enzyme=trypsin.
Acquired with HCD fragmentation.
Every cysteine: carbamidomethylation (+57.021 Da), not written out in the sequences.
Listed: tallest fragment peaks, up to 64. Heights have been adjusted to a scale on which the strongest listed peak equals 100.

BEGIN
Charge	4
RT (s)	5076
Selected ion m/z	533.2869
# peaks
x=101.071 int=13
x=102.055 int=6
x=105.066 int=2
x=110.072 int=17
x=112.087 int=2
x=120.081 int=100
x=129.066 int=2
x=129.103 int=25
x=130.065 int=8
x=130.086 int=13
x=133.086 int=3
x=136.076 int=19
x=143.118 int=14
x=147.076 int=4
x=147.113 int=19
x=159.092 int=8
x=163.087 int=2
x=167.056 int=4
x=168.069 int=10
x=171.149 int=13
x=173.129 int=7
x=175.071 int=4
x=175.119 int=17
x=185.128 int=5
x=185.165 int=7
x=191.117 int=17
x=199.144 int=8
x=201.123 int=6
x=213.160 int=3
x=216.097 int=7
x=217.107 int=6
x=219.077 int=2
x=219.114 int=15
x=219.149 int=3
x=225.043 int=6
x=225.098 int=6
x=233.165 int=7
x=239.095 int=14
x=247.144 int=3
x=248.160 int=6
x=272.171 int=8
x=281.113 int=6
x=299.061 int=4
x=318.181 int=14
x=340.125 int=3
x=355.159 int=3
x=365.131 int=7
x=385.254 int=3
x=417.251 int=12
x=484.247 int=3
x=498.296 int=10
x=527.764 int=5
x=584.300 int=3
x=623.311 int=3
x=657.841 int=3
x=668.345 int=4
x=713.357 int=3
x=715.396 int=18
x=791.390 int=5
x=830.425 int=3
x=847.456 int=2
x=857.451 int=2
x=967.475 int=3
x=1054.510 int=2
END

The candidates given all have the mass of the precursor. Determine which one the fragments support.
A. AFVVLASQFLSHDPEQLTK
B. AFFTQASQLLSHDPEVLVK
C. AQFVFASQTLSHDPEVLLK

Result: A, AFVVLASQFLSHDPEQLTK. Looking at matched b and y ions, we get 14 for A, 3 for B and 1 for C.

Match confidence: 0.99
Ion assignments: 120.081 = imm F; 129.103 = y1-H2O; 147.113 = y1; 715.396 = y6; 191.117 = a2; 110.072 = imm H; 219.114 = b2; 318.181 = b3; 130.086 = y1-NH3; 101.071 = imm Q; 171.149 = internal-VV-CO; 417.251 = b4; 199.144 = internal-VV; 185.165 = internal-VL-CO; 173.129 = internal-LS-CO; 216.097 = internal-SQ; 248.160 = y2; 201.123 = internal-LS; 102.055 = imm E; 225.098 = internal-SH; 527.764 = y9²⁺; 185.128 = internal-LA; 830.425 = y7; 713.357 = y12-NH3²⁺; 484.247 = y8²⁺; 219.149 = internal-FV-CO; 355.159 = internal-PEQ; 340.125 = internal-SHD; 247.144 = internal-FV; 967.475 = y8; 213.160 = internal-VL; 657.841 = y11²⁺; 584.300 = y10²⁺; 857.451 = y15²⁺; 1054.510 = y9